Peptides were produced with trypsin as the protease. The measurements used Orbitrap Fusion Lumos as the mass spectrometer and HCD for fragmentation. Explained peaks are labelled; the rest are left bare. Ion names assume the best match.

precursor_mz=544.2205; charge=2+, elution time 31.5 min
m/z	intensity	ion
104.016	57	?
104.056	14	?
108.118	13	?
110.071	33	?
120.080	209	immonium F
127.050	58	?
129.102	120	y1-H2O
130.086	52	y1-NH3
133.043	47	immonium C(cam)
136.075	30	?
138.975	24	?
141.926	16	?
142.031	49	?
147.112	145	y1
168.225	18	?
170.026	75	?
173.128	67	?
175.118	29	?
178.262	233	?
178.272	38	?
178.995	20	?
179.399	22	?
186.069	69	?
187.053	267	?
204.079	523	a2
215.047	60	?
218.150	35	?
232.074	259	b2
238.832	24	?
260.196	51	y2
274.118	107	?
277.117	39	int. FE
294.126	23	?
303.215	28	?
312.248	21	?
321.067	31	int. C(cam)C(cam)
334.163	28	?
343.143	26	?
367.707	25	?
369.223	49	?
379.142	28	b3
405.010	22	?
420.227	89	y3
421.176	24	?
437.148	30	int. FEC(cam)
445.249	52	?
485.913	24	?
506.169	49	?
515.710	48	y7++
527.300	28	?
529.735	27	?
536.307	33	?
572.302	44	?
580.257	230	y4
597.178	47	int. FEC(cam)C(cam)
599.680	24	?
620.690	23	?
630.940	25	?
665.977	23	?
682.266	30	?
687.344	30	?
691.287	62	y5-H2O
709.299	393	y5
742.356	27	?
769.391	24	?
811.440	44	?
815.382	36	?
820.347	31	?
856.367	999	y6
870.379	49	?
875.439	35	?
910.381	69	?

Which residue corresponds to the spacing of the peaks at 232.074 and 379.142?
A gap of 147.068 fits phenylalanine (F), residue mass 147.068.

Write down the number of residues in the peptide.
Its length is 8 residues.

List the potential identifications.
GC(pam)FEC(cam)C(cam)IK (90%)

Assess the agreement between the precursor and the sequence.
m/z calculated: 544.2221. Resulting error: -3.0 ppm.

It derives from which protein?
Glycoprotein M6B (GPM6B, A0A096MNC2, Papio anubis), residues 42 to 49 (not unique: other genes encoding it, 1).

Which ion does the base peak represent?
m/z 856.367, ion y6, the last 6 residues (FECCIK), charge 1+.